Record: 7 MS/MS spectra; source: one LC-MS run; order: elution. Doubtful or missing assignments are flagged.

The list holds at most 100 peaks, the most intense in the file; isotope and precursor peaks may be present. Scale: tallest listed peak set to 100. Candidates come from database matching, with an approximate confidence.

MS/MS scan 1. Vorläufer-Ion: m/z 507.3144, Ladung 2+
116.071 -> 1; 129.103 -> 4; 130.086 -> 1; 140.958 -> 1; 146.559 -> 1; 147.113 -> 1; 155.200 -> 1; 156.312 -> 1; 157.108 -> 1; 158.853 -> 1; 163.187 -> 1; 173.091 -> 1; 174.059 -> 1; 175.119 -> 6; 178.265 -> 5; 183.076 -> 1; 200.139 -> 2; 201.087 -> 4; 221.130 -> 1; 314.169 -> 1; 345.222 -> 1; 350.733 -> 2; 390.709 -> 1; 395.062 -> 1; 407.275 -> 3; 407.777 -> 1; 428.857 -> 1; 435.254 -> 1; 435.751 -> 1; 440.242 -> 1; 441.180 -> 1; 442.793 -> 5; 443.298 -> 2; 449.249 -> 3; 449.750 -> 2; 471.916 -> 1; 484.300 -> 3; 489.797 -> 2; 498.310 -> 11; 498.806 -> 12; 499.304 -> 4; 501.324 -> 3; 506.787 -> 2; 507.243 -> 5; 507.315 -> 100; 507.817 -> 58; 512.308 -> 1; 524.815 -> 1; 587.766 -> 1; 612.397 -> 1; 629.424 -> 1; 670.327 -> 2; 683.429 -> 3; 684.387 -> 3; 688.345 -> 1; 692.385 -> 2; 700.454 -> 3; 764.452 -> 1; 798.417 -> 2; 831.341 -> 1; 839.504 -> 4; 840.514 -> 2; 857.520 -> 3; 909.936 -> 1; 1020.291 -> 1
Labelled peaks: 175.119: y1, 501.324: y4, 629.424: y5, 700.454: y6, 350.733: y6++, 407.275: y7++, 442.793: y8++, 201.087: b2, 314.169: b3, 839.504: b8, 157.108: y1-H2O, 484.300: y4-NH3, 612.397: y5-NH3, 683.429: y6-NH3, 183.076: b2-H2O, 173.091: a2, 498.310: precursor-H2O++, 498.806: precursor-NH3++, 507.315: precursor++, 200.139: internal AK, 407.777: y7++ isotope, 443.298: y8++ isotope, 499.304: precursor-NH3++ isotope, 507.817: precursor++ isotope, 840.514: b8 isotope
Proposed sequence: EAIAKGIRR (95%)

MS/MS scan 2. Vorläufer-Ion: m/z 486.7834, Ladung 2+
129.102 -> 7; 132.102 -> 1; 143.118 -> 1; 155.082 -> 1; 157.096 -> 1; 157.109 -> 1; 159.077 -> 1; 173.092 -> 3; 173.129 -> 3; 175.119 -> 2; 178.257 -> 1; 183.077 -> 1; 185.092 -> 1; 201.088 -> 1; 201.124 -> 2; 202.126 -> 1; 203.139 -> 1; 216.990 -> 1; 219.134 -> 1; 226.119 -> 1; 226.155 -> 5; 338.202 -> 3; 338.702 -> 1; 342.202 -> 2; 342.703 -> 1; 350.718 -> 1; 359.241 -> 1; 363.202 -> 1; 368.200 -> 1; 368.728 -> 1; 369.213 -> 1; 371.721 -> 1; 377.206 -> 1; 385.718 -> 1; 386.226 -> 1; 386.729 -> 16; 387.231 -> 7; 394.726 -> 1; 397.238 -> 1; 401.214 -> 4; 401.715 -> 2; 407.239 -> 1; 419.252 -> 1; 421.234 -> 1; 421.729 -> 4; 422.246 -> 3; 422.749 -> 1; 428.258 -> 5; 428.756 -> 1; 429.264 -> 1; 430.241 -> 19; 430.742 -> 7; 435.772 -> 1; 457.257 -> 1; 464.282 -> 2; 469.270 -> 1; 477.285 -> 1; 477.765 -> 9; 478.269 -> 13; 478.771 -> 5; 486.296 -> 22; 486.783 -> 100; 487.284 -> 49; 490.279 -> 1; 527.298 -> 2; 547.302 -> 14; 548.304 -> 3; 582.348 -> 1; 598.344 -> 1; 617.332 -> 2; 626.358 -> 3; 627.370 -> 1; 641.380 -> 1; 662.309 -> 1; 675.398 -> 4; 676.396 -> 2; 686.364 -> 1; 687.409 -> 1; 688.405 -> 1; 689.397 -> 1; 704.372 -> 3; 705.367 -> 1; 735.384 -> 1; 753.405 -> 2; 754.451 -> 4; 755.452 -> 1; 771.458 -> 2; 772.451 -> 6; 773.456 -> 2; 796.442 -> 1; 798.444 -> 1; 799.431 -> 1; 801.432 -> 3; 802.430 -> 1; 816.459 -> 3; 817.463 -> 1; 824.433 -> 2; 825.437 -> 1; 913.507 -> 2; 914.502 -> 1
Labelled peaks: 132.102: y1, 203.139: y2, 688.405: y6, 816.459: y7, 527.298: b4, 342.202: b5++, 385.718: b6++, 421.234: b7++, 428.258: y4-H2O, 798.444: y7-H2O, 799.431: y7-NH3, 753.405: b6-NH3, 377.206: b6-NH3++, 824.433: b7-NH3, 478.269: precursor-NH3++, 486.783: precursor++, 342.703: b5++ isotope, 429.264: y4-H2O isotope, 478.771: precursor-NH3++ isotope, 487.284: precursor++ isotope, 817.463: y7 isotope, 825.437: b7-NH3 isotope
Proposed sequence: RQLERSAL (98%)

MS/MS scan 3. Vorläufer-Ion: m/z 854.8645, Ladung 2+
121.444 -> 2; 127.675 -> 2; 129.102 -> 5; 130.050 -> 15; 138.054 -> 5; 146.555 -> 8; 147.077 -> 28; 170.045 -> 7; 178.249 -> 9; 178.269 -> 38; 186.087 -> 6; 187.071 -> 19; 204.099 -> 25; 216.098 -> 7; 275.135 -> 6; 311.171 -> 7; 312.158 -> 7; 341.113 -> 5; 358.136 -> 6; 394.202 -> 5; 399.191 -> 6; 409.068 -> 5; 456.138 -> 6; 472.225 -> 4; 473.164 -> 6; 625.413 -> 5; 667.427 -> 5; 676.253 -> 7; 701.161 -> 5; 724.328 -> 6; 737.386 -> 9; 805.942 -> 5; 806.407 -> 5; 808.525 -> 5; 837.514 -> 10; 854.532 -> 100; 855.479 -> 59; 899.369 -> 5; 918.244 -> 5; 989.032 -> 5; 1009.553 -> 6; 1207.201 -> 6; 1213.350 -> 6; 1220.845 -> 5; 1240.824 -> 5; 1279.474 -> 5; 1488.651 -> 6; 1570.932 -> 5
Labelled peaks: none
Proposed sequence: none found

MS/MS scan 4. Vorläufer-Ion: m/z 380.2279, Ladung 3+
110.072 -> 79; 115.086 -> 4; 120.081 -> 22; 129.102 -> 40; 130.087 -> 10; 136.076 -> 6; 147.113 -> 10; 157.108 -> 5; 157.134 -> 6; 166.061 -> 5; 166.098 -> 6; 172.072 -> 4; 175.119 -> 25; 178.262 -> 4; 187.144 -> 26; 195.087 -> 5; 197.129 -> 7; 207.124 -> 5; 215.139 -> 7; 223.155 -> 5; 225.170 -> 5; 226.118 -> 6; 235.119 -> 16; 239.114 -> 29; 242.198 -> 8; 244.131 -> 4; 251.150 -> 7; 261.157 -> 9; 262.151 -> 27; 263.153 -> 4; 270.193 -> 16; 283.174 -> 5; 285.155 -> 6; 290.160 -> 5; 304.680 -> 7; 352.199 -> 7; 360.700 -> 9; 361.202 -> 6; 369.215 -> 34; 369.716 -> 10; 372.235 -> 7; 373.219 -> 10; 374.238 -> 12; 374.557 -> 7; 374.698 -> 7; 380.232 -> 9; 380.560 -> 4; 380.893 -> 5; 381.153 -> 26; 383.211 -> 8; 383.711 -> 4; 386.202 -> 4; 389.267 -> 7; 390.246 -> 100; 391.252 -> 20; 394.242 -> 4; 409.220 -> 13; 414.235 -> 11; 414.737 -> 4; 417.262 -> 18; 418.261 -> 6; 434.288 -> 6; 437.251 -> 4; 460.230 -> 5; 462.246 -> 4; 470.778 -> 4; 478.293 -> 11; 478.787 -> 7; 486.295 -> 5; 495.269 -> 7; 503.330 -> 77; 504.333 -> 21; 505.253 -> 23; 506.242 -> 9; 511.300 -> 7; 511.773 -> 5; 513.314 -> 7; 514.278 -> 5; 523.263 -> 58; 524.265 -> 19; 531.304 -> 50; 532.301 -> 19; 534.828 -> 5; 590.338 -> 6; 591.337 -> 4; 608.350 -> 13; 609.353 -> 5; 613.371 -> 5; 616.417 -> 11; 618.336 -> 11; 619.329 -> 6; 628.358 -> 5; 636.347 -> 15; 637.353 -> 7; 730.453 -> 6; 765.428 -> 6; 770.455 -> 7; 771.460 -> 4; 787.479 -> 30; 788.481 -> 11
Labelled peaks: 175.119: y1, 503.330: y4, 616.417: y5, 730.453: y6, 787.479: y7, 394.242: y7++, 251.150: b2, 352.199: b3, 409.220: b4, 523.263: b5, 636.347: b6, 157.108: y1-H2O, 770.455: y7-NH3, 505.253: b5-H2O, 618.336: b6-H2O, 223.155: a2, 495.269: a5, 374.557: precursor-NH3+++, 285.155: internal GNL, 386.202: internal TGNL, 110.072: imm H, 504.333: y4 isotope, 524.265: b5 isotope, 637.353: b6 isotope, 771.460: y7-NH3 isotope, 788.481: y7 isotope
Proposed sequence: LHTGNLSKIR (60%); alternatively LHTGNSIKIR (10%); alternatively none of these (30%)
Apparently also in the isolation window: RIFNPHLNK, 3+, precursor 380.22. Ions: 147.113: y1, 261.157: y2, 270.193: b2, 374.238: y3, 417.262: b3, 511.300: y4, 531.304: b4, 608.350: y5, 628.358: b5

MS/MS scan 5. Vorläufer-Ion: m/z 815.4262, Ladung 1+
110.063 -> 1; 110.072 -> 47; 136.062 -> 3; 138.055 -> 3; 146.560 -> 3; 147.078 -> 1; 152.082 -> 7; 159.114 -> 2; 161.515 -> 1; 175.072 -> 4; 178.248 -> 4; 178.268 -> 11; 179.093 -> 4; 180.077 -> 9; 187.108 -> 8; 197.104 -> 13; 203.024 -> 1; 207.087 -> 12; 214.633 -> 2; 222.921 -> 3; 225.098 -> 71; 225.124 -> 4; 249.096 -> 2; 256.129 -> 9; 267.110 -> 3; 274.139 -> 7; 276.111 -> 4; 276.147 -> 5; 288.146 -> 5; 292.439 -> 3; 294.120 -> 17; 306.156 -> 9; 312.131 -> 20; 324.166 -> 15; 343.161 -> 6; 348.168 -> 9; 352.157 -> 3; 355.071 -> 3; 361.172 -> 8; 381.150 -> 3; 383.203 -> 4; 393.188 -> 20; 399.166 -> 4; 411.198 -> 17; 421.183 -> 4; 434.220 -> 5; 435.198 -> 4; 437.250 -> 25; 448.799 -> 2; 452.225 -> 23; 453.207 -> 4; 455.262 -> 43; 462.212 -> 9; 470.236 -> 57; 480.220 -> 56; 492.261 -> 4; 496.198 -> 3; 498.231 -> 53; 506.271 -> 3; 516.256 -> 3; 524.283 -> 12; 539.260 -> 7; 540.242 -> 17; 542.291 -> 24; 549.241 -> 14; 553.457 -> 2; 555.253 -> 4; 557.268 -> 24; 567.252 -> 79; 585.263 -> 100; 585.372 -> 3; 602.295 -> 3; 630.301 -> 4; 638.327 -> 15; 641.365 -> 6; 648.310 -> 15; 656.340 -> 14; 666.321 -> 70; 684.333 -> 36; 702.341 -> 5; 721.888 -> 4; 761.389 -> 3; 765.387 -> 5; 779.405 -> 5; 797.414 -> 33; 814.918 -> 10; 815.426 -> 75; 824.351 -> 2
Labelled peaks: 455.262: y4, 542.291: y5, 641.365: y6, 175.072: b2, 274.139: b3, 361.172: b4, 498.231: b5, 585.263: b6, 684.333: b7, 437.250: y4-H2O, 524.283: y5-H2O, 343.161: b4-H2O, 480.220: b5-H2O, 567.252: b6-H2O, 666.321: b7-H2O, 147.078: a2, 470.236: a5, 557.268: a6, 656.340: a7, 797.414: precursor-H2O, 815.426: precursor, 159.114: internal SV-CO, 187.108: internal SV, 197.104: internal SH-CO, 207.087: internal SH-H2O, 225.098: internal SH, 294.120: internal SHS-H2O, 306.156: internal VSH-H2O, 312.131: internal SHS, 324.166: internal VSH, 411.198: internal SVSH, 110.072: imm H
Proposed sequence: SSVSHSVL (95%)

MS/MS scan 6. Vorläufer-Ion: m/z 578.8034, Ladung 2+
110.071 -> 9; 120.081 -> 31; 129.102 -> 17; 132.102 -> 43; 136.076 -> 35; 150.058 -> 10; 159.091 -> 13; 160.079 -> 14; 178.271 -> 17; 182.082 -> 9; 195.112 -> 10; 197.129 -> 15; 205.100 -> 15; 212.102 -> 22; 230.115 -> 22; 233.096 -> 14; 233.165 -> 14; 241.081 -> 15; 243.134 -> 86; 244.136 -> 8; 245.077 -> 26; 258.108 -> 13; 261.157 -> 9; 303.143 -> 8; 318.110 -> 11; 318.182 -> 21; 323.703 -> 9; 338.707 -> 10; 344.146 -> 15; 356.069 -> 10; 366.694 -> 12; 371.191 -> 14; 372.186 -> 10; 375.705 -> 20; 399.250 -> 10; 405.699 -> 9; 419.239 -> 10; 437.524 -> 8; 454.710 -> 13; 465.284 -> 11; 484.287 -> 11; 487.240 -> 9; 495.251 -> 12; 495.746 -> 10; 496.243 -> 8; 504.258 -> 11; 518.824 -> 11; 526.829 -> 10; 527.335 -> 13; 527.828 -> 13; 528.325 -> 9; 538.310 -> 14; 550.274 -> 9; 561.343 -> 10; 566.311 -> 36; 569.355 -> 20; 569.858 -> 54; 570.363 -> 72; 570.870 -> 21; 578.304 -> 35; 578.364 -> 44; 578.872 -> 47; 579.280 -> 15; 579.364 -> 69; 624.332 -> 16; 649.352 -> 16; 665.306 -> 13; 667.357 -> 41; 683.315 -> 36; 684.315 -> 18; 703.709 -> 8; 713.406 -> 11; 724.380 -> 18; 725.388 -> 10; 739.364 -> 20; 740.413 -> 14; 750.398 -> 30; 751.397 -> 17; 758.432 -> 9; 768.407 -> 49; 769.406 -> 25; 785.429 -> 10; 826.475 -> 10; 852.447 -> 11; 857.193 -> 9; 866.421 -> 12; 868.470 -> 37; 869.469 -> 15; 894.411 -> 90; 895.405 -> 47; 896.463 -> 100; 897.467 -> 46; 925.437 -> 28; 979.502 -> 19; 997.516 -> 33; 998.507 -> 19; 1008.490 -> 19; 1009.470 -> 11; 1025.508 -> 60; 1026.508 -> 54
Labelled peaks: 132.102: y1, 419.239: b3, 566.311: b4, 667.357: b5, 768.407: b6, 896.463: b7, 1025.508: b8, 243.134: y2-H2O, 371.191: y3-H2O, 303.143: b2-NH3, 649.352: b5-H2O, 750.398: b6-H2O, 375.705: b6-H2O++, 1008.490: b8-NH3, 504.258: b8-H2O++, 740.413: a6, 868.470: a7, 997.516: a8, 120.081: imm F, 136.076: imm Y, 244.136: y2-H2O isotope, 751.397: b6-H2O isotope, 769.406: b6 isotope, 869.469: a7 isotope, 897.467: b7 isotope, 1026.508: b8 isotope
Proposed sequence: YRVFTTQEL (95%)

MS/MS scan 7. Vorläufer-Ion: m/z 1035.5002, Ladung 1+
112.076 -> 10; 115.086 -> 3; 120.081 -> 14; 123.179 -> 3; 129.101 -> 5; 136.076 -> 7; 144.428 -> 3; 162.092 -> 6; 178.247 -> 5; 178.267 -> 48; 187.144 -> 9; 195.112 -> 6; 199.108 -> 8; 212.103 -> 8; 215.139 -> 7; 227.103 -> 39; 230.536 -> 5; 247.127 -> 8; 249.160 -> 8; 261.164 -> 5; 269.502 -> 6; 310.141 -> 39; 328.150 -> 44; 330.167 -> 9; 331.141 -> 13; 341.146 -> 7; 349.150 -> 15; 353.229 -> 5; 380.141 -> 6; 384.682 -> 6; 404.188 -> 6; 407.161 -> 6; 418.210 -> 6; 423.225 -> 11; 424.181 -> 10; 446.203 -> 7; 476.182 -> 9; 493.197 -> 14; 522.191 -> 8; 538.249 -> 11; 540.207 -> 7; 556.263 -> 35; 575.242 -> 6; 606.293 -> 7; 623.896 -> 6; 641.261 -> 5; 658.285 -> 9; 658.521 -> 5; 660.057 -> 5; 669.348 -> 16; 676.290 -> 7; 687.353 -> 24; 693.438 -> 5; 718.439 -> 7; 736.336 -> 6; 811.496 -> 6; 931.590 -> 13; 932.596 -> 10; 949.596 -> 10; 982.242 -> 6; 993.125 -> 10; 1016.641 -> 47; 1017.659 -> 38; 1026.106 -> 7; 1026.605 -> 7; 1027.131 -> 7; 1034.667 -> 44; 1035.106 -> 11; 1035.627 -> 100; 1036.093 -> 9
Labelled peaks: 247.127: y2, 687.353: y6, 349.150: b3, 446.203: b4, 575.242: b5, 676.290: b6, 669.348: y6-H2O, 658.285: b6-H2O, 418.210: a4, 120.081: imm F
Proposed sequence: FSNPETLDL (90%)

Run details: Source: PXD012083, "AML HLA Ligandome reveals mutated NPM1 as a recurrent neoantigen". The sample analysed here came from Homo sapiens. Recorded for this sample: clinical group: acute myeloid leukemia; extract: HLA-bound peptides (immunoprecipitation). The peptides were not produced by a protease digestion step. Acquired with HCD fragmentation.